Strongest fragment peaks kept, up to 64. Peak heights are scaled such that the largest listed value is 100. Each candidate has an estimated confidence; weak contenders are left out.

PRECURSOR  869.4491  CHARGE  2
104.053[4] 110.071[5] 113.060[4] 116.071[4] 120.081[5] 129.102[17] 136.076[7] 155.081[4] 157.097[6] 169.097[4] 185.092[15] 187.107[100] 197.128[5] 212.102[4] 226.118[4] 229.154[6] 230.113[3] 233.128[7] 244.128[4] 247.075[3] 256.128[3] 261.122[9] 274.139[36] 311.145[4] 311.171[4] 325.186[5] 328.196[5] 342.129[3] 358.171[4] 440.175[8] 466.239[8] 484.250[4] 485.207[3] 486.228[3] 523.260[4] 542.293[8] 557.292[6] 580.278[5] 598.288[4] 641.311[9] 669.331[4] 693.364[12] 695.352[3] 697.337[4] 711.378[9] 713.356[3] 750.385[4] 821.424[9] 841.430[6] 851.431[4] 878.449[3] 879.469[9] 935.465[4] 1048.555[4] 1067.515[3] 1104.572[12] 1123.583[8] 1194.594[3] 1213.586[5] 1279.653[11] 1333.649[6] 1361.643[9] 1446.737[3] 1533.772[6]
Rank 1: GAGGLGAGGLGAGGLGAGGGVSPA
How sure: 0.90
Modifications: none
Monoisotopic mass: 1736.8806 Da
Share of listed intensity explained: 57%
Cleavages seen: 6 of 23
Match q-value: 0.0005
Explained peaks:
104.053[4](unknown) 110.071[5](unknown) 113.060[4](unknown) 116.071[4](unknown) 120.081[5](unknown) 129.102[17](internal GV-CO) 136.076[7](unknown) 155.081[4](unknown) 157.097[6](internal GV) 169.097[4](y2-H2O) 185.092[15](internal SP) 187.107[100](y2) 197.128[5](unknown) 212.102[4](unknown) 226.118[4](internal GVS-H2O) 229.154[6](unknown) 230.113[3](unknown) 233.128[7](unknown) 244.128[4](internal GVS) 247.075[3](unknown) 256.128[3](y3-H2O) 261.122[9](unknown) 274.139[36](y3) 311.145[4](unknown) 311.171[4](unknown) 325.186[5](unknown) 328.196[5](unknown) 342.129[3](unknown) 358.171[4](unknown) 440.175[8](unknown) 466.239[8](b7-H2O) 484.250[4](b7) 485.207[3](unknown) 486.228[3](unknown) 523.260[4](b8-H2O) 542.293[8](unknown) 557.292[6](unknown) 580.278[5](b9-H2O) 598.288[4](b9) 641.311[9](unknown) 669.331[4](unknown) 693.364[12](b10-H2O) 695.352[3](unknown) 697.337[4](unknown) 711.378[9](b10) 713.356[3](unknown) 750.385[4](b11-H2O) 821.424[9](b12-H2O) 841.430[6](unknown) 851.431[4](unknown) 878.449[3](b13-H2O) 879.469[9](unknown) 935.465[4](b14-H2O) 1048.555[4](b15-H2O) 1067.515[3](unknown) 1104.572[12](unknown) 1123.583[8](b16) 1194.594[3](unknown) 1213.586[5](unknown) 1279.653[11](unknown) 1333.649[6](unknown) 1361.643[9](unknown) 1446.737[3](b21-H2O) 1533.772[6](b22-H2O)

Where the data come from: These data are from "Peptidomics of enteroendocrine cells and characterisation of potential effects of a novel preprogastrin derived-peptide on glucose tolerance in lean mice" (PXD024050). Biological source: Mus musculus. Protease digestion: not performed. Run on Q Exactive.